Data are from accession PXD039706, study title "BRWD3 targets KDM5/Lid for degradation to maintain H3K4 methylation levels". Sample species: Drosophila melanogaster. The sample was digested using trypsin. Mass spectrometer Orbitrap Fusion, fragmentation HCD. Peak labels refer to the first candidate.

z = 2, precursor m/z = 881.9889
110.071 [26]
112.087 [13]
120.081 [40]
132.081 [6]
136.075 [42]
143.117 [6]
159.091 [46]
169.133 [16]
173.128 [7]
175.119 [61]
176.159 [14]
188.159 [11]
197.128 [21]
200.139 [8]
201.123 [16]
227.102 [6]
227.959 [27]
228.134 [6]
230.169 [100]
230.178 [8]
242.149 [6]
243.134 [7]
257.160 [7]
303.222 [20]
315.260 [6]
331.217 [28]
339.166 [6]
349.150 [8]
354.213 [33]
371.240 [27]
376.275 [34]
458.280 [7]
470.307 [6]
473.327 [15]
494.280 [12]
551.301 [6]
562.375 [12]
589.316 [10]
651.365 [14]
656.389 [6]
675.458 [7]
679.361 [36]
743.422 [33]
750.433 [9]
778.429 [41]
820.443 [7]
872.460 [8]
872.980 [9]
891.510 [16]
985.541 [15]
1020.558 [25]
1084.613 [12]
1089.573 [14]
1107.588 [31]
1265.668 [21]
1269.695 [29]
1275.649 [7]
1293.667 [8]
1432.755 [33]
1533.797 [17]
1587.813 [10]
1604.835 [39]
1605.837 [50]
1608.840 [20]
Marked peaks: whole tag at 230.169, y1 at 175.119, imm W at 159.091, imm Y at 136.075, b5 at 778.429, b4 at 679.361, y6 at 743.422, y12 at 1432.755, y3-NH3 at 354.213, b8 at 1107.588, y11 at 1269.695, b1 at 331.217, y3 at 371.240, b7 at 1020.558, a9 at 1265.668, int(VP) at 197.128, a1 at 303.222, int(VP-CO) at 169.133, b6 at 891.510, y8 at 985.541, a4 at 651.365, b8-H2O at 1089.573, imm R-NH3 at 112.087, b2 at 494.280, y9 at 1084.613, precursor-H2O++ at 872.980, a5 at 750.433, y7 at 872.460, int(QV-CO) at 200.139, int(YGQ) at 349.150, b9 at 1293.667, int(LE) at 243.134, b9-H2O at 1275.649, y2-NH3 at 257.160, int(QV) at 228.134, y5 at 656.389, y4 at 470.307, b3 at 551.301
Best match: (tmt)-TYGQVLESWVPVR
Reliability: very high, 99%
Calculated mass: 1761.9617 Da; Intensity explained: 67%; Backbone bonds with an ion: 11 of 12; Protein match: NADH dehydrogenase [ubiquinone] 1 subunit C2 (ND-B14.5B, Q9VQM2); Organism: Drosophila melanogaster; Observed mass: 1761.963 Da; Stretches of unproven order: P11-V12